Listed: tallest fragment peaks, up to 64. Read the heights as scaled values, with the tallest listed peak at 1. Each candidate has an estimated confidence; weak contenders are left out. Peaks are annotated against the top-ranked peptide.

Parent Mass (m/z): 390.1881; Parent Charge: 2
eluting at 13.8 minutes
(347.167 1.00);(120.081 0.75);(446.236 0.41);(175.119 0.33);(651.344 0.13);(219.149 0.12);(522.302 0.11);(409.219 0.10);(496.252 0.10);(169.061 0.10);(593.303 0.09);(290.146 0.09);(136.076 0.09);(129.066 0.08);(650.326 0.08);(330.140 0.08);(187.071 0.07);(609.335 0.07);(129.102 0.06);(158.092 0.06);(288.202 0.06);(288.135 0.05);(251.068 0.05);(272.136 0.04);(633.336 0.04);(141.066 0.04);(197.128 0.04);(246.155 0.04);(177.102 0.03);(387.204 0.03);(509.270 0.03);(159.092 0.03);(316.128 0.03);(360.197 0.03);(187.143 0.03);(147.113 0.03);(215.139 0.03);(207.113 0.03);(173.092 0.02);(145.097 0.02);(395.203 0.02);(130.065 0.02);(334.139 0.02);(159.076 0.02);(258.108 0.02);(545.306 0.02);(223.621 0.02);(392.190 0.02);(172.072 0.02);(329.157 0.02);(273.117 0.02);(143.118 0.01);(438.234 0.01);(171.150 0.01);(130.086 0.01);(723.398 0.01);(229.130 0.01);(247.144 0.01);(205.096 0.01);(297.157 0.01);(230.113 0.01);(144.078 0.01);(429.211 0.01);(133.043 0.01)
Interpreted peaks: imm(F) (120.081) | y1-NH3 (158.092) | a2 (159.076) | b2-H2O (169.061) | y1 (175.119) | int GF-CO (177.102) | b2 (187.071) | int GF (205.096) | int FV-CO (219.149) | y4 2+ (223.621) | int FV (247.144) | y2-H2O (272.136) | y2-NH3 (273.117) | y2 (290.146) | y5 2+ (297.157) | b3-H2O (316.128) | y3-H2O (329.157) | y3-NH3 (330.140) | b3 (334.139) | y3 (347.167) | y4-NH3 (429.211) | y4 (446.236) | y5 (593.303) | y6 (650.326)
Rank 1: EGFVGN[+0.9840]R
Certainty: confident
Elemental formula: C33H50N10O12
Monoisotopic mass: 778.3610 Da
Intensity explained: 69%
Bonds covered: 6 of 6
Organism: Homo sapiens
Measured neutral mass: 778.362 Da

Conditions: The sample originates from Homo sapiens. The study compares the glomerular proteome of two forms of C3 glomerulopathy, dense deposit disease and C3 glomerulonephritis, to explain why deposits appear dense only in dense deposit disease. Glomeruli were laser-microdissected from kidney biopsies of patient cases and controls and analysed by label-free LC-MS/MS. Experimental condition: material: laser-microdissected glomeruli (FFPE kidney biopsy). Proteins were proteolysed with trypsin.